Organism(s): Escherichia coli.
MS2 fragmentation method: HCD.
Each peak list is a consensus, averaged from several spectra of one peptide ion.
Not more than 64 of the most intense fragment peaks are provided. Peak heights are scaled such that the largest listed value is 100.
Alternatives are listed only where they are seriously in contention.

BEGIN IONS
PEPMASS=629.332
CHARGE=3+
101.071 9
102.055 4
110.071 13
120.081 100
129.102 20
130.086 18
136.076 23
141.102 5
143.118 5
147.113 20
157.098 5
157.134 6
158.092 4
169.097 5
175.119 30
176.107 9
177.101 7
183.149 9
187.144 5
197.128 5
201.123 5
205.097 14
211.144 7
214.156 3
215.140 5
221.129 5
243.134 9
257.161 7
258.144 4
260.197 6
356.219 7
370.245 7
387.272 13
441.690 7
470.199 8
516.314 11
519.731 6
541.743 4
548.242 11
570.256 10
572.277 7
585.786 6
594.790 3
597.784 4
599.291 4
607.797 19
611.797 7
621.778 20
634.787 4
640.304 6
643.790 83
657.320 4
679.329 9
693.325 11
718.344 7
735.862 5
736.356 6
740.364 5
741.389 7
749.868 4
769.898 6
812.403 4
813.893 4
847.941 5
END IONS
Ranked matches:
  FGVTPAYLVNADVIQIK with a potassium ion in place of a proton (+37.956 Da) (unlocalised) (prob. 0.90)
Source protein: Glutamate synthase [NADPH] large chain (gltB, P09831); Residues: 915-931; Protein's organism: Escherichia coli
Assigned peaks: imm. F = 120.081, imm. Y = 136.076, y1-H2O = 129.102, y1 = 147.113, y1-NH3 = 130.086, b2 = 205.097, imm. Q = 101.071, a2 = 177.101, y3-H2O = 370.245, y13 2+ = 741.389, y2 = 260.197, int(GVT) = 258.144